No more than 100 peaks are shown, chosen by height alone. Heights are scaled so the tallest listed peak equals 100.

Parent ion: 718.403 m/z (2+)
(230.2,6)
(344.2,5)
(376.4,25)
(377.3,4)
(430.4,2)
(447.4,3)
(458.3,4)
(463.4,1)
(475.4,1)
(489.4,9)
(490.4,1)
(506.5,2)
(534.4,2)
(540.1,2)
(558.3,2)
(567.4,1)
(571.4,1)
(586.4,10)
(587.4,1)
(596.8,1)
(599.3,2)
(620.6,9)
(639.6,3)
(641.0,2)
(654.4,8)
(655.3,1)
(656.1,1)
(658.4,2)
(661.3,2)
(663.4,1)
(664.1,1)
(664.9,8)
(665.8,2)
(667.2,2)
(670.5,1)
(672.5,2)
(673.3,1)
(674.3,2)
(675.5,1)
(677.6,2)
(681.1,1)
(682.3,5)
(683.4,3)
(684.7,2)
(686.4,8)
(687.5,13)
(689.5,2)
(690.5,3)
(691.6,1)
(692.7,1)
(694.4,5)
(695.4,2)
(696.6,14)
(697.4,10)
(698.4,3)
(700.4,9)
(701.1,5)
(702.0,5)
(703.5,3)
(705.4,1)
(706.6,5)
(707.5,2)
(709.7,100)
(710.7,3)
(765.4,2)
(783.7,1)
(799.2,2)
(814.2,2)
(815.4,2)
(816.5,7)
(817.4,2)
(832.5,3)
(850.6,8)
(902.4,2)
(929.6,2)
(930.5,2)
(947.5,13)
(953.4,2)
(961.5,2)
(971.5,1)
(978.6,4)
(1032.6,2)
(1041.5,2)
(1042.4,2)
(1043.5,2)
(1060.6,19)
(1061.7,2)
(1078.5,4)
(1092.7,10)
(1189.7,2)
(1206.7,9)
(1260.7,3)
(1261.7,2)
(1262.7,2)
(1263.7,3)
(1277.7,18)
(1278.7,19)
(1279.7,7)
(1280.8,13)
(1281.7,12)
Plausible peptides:
* (+229.16)-NNQETMIK(+229.16) [0.99]
Bonds covered: 6 of 7 | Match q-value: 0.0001 | Source protein: Telomere-associated protein RIF1 (RIF1, Q5UIP0) | Residues: 1251-1258 | Organism: Homo sapiens | Measured neutral mass: 1434.791 Da | Residues the ladder does not order: E4-T5
Ions assigned: {"376.4": "y1", "489.4": "y2", "620.6": "y3", "850.6": "y5", "978.6": "y6", "1092.7": "y7", "344.2": "b1", "458.3": "b2", "586.4": "b3", "816.5": "b5", "947.5": "b6", "1060.6": "b7", "703.5": "y4-H2O", "832.5": "y5-H2O", "961.5": "y6-NH3", "558.3": "a3", "687.5": "a4", "709.7": "parent-H2O++", "377.3": "y1 iso1", "490.4": "y2 iso1", "587.4": "b3 iso1", "817.4": "b5 iso1", "1061.7": "b7 iso1"}

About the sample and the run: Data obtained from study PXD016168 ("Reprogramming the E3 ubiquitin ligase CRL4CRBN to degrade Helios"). The sample analysed here came from Homo sapiens. Experimental condition: run type: fraction series; strain: Jurkat; material: cells; health: T-cell acute lymphoblastic leukemia cell line; time: 4 hours; tmt channels: vehicle (DMSO) x3, ALV1 1 µM, ALV2 1 µM; fraction: 11. Proteolytic enzyme: trypsin. Measured on Orbitrap Fusion Lumos (CID). MS2 resolution: low (0.5 m/z tolerance).